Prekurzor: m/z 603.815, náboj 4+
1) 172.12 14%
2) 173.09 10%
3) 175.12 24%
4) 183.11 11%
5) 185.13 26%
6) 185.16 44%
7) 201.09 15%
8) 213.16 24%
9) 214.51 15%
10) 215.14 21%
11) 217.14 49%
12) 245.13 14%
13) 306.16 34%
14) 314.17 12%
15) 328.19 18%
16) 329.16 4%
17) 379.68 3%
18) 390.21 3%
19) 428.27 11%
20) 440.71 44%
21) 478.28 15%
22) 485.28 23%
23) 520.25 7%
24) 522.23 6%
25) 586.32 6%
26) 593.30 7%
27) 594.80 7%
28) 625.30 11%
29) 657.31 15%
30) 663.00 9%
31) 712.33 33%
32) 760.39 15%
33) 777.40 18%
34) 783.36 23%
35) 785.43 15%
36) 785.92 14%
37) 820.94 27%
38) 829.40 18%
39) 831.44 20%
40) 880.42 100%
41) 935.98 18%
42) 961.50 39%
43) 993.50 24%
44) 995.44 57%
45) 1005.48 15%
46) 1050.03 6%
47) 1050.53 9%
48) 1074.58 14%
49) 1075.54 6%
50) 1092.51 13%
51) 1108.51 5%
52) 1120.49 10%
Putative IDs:
#1 IAELDTEANNEKESLVIDRPR, high
PTMs: none; Theoretical neutral mass: 2411.2292 Da; Explained intensity: 17%; Backbone bonds with an ion: 9 of 20; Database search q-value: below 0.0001; Source protein: Chromodomain-helicase-DNA-binding protein 6 (Chd6, A3KFM7); Protein positions: 1028-1048; Organism: Mus musculus; Residues the ladder does not order: I1-A2, T6-E7, N9-L15, V16-D18, R19-P20
Ions assigned: 175.12 [y1] | 428.27 [y3] | 785.43 [y13^2] | 820.94 [y14^2] | 935.98 [y16^2] | 993.50 [y17^2] | 185.13 [b2] | 314.17 [b3] | 829.40 [b15^2]
Apparently also in the isolation window: VLDPASSDFTR (2+), giving 213.16 [b2] | 328.19 [b3] | 625.30 [y5] | 712.33 [y6] | 783.36 [y7] | 880.42 [y8] | 995.44 [y9]

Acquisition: The specimen is from Mus musculus. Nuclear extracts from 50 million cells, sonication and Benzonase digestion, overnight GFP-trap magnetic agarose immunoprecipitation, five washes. Sample details: material: nuclear extract; extract: GFP-trap immunoprecipitate. The protein sample was treated with trypsin for digestion. Peptides were fragmented with HCD and the spectra were recorded on Q Exactive HF-X.